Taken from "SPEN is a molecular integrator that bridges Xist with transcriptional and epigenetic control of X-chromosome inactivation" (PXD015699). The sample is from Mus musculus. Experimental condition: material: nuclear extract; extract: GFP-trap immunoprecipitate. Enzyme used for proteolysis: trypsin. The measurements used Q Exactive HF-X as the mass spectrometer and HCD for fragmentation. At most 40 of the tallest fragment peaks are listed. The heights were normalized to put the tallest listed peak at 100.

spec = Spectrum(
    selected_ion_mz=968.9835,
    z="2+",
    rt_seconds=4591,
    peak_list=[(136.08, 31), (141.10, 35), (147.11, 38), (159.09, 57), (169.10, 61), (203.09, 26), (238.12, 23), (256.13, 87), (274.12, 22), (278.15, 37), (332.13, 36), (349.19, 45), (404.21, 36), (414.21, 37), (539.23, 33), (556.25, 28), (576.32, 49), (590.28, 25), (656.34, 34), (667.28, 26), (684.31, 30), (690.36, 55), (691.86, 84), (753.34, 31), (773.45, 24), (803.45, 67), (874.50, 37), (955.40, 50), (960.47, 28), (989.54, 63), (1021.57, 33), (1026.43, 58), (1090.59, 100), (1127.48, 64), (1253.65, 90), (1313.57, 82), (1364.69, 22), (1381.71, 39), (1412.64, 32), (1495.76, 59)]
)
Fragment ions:
147.11: y1
278.15: y2
349.19: y3
576.32: y6
690.36: y7
803.45: y8
989.54: y10
1090.59: y11
1253.65: y12
1381.71: y13
1495.76: y14
169.10: b2
256.13: b3
556.25: b5
684.31: b6
1364.69: y13-NH3
238.12: b3-H2O
539.23: b5-NH3
667.28: b6-NH3
141.10: a2
960.47: precursor-NH3²⁺
203.09: int AM
274.12: int SW
136.08: Imm-Y
159.09: Imm-W
Call: PASWNQYTSVLNGGLAMK
Confidence in the match: 0.99
Modifications: none; Molecular formula: C86H133N23O26S; Monoisotopic mass: 1935.9513 Da; Share of listed intensity explained: 63%; Backbone bonds with an ion: 13 of 17; Protein's organism: Mus musculus; Neutral mass: 1935.952 Da; Specificity: one end was not made by the enzyme; Order taken from the database: P1-A2, S9-V10, G13-L15